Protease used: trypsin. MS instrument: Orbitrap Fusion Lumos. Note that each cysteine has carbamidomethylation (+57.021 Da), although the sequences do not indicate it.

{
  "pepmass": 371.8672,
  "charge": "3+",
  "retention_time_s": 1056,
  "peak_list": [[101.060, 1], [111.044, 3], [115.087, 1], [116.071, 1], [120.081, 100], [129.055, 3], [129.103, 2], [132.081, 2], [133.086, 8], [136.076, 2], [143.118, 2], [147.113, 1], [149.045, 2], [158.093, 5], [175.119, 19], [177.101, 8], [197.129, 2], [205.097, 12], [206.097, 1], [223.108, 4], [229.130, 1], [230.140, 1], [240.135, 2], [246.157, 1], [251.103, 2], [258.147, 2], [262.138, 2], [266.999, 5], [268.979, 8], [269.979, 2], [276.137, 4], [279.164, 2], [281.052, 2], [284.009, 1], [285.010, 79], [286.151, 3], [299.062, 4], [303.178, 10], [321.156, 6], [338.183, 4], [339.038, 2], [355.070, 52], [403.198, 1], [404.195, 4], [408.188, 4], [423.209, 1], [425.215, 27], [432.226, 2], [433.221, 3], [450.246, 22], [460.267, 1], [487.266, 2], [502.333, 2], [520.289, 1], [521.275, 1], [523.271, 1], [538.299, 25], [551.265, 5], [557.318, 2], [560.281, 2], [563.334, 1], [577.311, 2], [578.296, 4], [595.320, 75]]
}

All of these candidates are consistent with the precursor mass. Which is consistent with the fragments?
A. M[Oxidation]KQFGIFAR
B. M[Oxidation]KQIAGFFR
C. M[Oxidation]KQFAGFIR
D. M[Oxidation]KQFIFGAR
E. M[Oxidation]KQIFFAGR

Candidate D.

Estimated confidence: high, 99%
Assignments: y1 at 175.119, y2 at 246.157, y3 at 303.178, y4 at 450.246, y5 at 563.334, b2 at 276.137, b3 at 404.195, b4 at 551.265, y1-NH3 at 158.093, y2-NH3 at 229.130, y3-NH3 at 286.151, y4-NH3 at 433.221, b4-CH4SO at 487.266, a4 at 523.271, imm F at 120.081